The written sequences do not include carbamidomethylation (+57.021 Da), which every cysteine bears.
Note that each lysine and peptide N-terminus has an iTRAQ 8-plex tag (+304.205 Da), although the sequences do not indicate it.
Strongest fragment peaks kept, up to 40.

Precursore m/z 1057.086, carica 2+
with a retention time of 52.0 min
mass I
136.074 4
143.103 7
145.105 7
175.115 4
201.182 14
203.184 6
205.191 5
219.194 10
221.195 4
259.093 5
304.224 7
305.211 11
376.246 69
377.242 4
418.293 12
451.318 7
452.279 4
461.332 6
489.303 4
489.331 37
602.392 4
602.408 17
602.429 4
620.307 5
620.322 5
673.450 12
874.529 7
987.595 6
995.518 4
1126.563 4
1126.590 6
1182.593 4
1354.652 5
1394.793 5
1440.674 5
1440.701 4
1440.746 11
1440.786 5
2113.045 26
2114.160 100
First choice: AIIASNIMYIVGQYPR
Conf.: near certain
PTMs: only the fixed ones
Molecular formula: C90[13C]7H157N24[15N]O25S
Theoretical neutral mass: 2112.1708 Da
Neutral mass: 2112.157 Da
Stretches of unproven order: S5-N6, Y9-I10, G12-P15
Interpreted peaks:
175.115,y1
620.322,y5
995.518,y8
1126.563,y9
1440.746,y12
376.246,b1
489.331,b2
602.408,b3
673.450,b4
874.529,b6
987.595,b7
1394.793,b10
461.332,a2
136.074,immonium Y
305.211,cleaved tag

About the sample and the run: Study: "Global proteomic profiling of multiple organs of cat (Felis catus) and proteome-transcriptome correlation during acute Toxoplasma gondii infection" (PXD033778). Organism(s): Felis catus. Conditions of this sample: time: 7 days post-infection. Digestion of the proteins employed trypsin. Acquisition instrument: TripleTOF 5600.